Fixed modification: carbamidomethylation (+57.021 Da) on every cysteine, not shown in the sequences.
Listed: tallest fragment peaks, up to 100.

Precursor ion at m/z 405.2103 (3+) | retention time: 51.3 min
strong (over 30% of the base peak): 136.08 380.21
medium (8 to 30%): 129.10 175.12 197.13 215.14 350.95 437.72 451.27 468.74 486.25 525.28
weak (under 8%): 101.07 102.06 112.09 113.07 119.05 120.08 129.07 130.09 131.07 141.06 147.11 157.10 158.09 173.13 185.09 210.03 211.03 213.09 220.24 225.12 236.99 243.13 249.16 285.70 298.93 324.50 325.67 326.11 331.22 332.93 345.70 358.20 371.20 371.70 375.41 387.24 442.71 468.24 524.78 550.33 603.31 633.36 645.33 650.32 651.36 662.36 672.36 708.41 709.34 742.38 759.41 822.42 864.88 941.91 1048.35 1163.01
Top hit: ELPDPTTERR
Conf.: very high, 99%
Also possible: n/a
Elemental formula: C50H84N16O19
Explained intensity: 49%
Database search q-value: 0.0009
Organism: Saccharomyces cerevisiae
Observed mass: 1212.609 Da
Stretches of unproven order: E1-L2, T6-E8
Peak assignments:
175.12 → y1
331.22 → y2
662.36 → y5
759.41 → y6
380.21 → y6^2
437.72 → y7^2
486.25 → y8^2
324.50 → y8^3
243.13 → b2
158.09 → y1-NH3
645.33 → y5-NH3
742.38 → y6-NH3
371.20 → y6-H2O^2
371.70 → y6-NH3^2
225.12 → b2-H2O
102.06 → a1
215.14 → a2
185.09 → int(PD-CO)
213.09 → int(PD)
112.09 → imm(R-NH3)

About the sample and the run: In terms of species, the sample is from Saccharomyces cerevisiae. Digestion was done with trypsin. Run on Orbitrap Exploris 480.